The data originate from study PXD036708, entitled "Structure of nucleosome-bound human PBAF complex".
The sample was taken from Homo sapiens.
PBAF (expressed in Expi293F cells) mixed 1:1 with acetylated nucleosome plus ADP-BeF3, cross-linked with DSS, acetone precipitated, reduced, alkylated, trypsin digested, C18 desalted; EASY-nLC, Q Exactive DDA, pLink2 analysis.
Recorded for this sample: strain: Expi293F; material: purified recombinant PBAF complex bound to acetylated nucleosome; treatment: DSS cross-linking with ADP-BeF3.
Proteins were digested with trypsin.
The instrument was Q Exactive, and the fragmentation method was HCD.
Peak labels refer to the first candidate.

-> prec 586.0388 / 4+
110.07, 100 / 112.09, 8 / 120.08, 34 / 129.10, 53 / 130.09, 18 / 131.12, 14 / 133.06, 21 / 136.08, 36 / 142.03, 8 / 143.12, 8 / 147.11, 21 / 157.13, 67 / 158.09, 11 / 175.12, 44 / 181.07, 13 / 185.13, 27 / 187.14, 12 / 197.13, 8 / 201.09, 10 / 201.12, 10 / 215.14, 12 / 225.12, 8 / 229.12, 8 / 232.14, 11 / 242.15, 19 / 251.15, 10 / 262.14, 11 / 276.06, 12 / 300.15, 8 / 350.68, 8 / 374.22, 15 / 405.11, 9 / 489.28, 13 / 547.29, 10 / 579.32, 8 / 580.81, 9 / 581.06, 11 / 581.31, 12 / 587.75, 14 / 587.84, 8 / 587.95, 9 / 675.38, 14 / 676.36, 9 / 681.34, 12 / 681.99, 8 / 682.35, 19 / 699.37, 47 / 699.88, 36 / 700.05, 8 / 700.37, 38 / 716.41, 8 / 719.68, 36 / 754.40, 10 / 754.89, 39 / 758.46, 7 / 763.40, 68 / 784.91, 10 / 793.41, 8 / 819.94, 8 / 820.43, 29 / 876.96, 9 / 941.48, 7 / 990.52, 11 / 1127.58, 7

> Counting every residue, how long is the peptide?
21 amino acid residues.

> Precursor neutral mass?
Using (m/z − 1.00728) × 4, the mass is 2340.126 Da.

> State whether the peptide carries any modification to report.
The answer is yes: carbamidomethylation on C4.

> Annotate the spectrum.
{"175.12": "y1 +R", "232.14": "y2 +G", "489.28": "y4 +KE", "990.52": "y9", "1127.58": "y10 +H", "784.91": "y14^2", "820.43": "y15^2 +A", "547.29": "y15^3", "876.96": "y16^2 +L", "941.48": "y17^2 +E", "681.34": "y18^3 +C(+57.02)", "719.68": "y19^3 +D", "185.13": "b2 +AL", "300.15": "b3 +D", "158.09": "y1-NH3", "699.37": "y6-H2O", "700.37": "y6-NH3", "350.68": "y6-NH3^2", "676.36": "y12-NH3^2", "157.13": "a2", "201.09": "int. AE", "201.12": "int. LD-CO", "229.12": "int. LD", "242.15": "int. QL", "251.15": "int. LH", "276.06": "int. DC(+57.02)", "405.11": "int. DC(+57.02)E", "110.07": "immonium H", "112.09": "immonium R-NH3"}

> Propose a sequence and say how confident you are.
ALDC(+57.02)ELAEAQLHTTAIDKEGR (confidence 99%)

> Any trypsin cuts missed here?
Total missed: 1 (after K18).